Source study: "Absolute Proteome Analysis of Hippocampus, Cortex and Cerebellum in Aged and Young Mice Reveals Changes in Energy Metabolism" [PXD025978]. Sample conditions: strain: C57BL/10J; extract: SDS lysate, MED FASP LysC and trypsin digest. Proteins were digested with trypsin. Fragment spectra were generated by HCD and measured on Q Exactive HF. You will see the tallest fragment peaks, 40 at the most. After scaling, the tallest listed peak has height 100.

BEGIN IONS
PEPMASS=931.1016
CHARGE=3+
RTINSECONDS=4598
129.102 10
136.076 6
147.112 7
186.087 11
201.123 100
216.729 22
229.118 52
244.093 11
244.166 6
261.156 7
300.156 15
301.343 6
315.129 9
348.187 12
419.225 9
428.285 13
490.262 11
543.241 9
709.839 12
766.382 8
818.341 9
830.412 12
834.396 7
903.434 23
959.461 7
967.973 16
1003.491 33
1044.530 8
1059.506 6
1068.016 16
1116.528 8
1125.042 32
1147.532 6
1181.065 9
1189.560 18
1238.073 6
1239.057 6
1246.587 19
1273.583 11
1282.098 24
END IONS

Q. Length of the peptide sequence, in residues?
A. Number of residues: 25.

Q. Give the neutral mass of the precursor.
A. By the relation M = (m/z − 1.00728) × 3, M is 2790.283 Da.

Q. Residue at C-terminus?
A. K (lysine).

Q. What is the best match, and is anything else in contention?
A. DIANENEAQFQIRDCPLNTEAASNK (0.99)

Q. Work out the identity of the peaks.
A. 129.102 -> y1-H2O, 147.112 -> y1, 186.087 -> int. AN, 201.123 -> a2, 229.118 -> b2, 244.093 -> int. NE, 261.156 -> y2, 300.156 -> b3, 315.129 -> int. ANE, 348.187 -> y3, 419.225 -> y4, 490.262 -> y5, 543.241 -> b5, 709.839 -> y13^2+, 766.382 -> y14^2+, 830.412 -> y15^2+, 834.396 -> y8, 959.461 -> y17-NH3^2+, 967.973 -> y17^2+, 1003.491 -> y18^2+, 1044.530 -> y10, 1059.506 -> y19-NH3^2+, 1068.016 -> y19^2+, 1116.528 -> y20-NH3^2+, 1125.042 -> y20^2+, 1147.532 -> y11, 1189.560 -> y21^2+, 1238.073 -> y22-NH3^2+, 1246.587 -> y22^2+, 1273.583 -> y23-NH3^2+, 1282.098 -> y23^2+

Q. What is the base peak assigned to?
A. For m/z 201.123, the assignment is a2: the first 2 residues (DI), charge 1+, minus CO.

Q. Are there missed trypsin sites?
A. The count is 1, after R13.

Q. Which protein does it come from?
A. AP-1 complex subunit beta-1 (Ap1b1, O35643), residues 849 to 873.